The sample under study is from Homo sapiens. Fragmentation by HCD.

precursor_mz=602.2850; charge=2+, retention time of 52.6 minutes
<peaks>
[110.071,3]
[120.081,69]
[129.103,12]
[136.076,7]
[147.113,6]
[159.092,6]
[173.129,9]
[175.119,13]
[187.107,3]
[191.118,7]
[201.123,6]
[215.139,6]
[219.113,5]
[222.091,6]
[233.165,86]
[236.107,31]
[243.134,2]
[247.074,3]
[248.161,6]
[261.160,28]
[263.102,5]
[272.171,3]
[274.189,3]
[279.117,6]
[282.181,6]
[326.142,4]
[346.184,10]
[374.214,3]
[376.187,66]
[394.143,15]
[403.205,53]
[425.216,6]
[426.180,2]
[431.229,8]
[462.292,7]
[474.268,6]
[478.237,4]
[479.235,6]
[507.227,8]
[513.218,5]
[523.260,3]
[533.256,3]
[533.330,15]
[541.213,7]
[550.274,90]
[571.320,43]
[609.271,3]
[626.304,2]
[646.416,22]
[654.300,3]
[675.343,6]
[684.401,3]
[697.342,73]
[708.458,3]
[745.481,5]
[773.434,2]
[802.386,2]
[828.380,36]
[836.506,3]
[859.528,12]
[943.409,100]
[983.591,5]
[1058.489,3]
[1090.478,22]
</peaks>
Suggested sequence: IFDMFFGGGGR, probability 99%
PTMs: none | Formula: C56H78N14O14S | Mass error: +1.0 ppm | Cleavages seen: 8 of 10 | Observed mass: 1202.555 Da
Assignments: 120.08 -> immonium F; 175.12 -> y1; 233.17 -> a2; 247.07 -> internal DM; 261.16 -> b2; 263.10 -> internal FD; 279.12 -> internal MF; 346.18 -> y4; 376.19 -> b3; 394.14 -> internal FDM; 403.21 -> y5; 479.24 -> a4; 507.23 -> b4; 541.21 -> internal FDMF; 550.27 -> y6; 626.30 -> a5; 654.30 -> b5; 697.34 -> y7; 828.38 -> y8; 943.41 -> y9; 1090.48 -> y10